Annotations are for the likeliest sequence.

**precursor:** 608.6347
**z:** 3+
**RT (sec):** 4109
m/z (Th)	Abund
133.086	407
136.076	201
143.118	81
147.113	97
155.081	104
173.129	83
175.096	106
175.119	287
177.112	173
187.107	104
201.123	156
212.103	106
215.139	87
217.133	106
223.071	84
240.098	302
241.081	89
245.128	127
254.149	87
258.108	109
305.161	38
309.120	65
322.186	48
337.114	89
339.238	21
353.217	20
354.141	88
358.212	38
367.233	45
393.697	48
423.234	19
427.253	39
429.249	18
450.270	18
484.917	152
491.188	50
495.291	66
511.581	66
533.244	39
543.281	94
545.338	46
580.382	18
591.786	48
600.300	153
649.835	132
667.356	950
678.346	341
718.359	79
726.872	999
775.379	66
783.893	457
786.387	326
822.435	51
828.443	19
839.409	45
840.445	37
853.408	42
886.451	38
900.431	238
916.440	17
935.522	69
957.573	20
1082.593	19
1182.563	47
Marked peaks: 175.119: y1, 322.186: y2, 423.234: y3, 667.356: y5, 543.281: y8++, 600.300: y9++, 649.835: y10++, 678.346: y11++, 726.872: y12++, 484.917: y12+++, 783.893: y13++, 258.108: b2, 305.161: y2-NH3, 1182.563: y9-NH3, 591.786: y9-NH3++, 718.359: y12-NH3++, 775.379: y13-NH3++, 839.409: y14-NH3++, 240.098: b2-H2O, 241.081: b2-NH3, 354.141: b3-H2O, 155.081: PG internal, 212.103: NP internal, 217.133: PF-CO internal, 245.128: PF internal, 254.149: PGV internal, 533.244: NFRD internal
Candidates:
1) EQNPGVNFRDPFTFR: 0.99
Modified residues: none
Chemical formula: C82H118N24O24
Calculated mass: 1822.8751 Da
Error: +3.9 ppm
Bonds covered: 10 of 14
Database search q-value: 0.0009
Observed mass: 1822.882 Da
Residues whose order the peaks leave open: E1-Q2, F8-D10, P11-F12

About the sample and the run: Recorded for this sample: organism: Homo sapiens (ancient); material: dental calculus; extract: demineralized, SP3 protein extraction. Peptides were generated by digestion with trypsin. For these measurements the instrument was Q Exactive.